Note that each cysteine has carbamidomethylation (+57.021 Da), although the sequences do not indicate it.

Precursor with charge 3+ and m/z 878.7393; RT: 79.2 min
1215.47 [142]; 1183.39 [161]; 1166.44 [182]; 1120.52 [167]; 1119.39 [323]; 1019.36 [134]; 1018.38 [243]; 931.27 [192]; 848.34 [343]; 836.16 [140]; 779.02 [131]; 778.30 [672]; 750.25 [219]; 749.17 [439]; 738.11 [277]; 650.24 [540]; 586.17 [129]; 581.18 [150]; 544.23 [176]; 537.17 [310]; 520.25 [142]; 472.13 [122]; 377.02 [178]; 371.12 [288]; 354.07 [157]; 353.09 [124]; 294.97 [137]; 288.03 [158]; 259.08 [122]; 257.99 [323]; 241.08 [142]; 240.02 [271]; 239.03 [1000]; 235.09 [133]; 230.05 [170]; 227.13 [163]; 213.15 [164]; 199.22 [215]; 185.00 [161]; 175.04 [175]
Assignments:
175.04: y1
377.02: y3
537.17: y4
650.24: y5
749.17: y6
848.34: y7
1183.39: y10
1018.38: y18^2
257.99: b2
371.12: b3
1166.44: y10-NH3
353.09: b3-H2O
354.07: b3-NH3
581.18: b5-H2O
230.05: a2
750.25: y6 13C
Rank 1: QEIIDSM(+15.99)GENNGFTSM(+15.99)VVLCTTR
Estimated probability: 0.99
Monoisotopic mass: 2633.1771 Da
Error: +7.2 ppm
Explained intensity: 43%
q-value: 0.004

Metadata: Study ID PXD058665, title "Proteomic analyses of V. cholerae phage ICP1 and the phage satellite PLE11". Species listed for the study: Vibrio cholerae O1 biovar El Tor str. N16961 and Vibrio phage ICP1_2006_E. Enzyme used for proteolysis: trypsin. Setup: Orbitrap Fusion Lumos, HCD. Expect fragment mass errors of up to 0.5 m/z.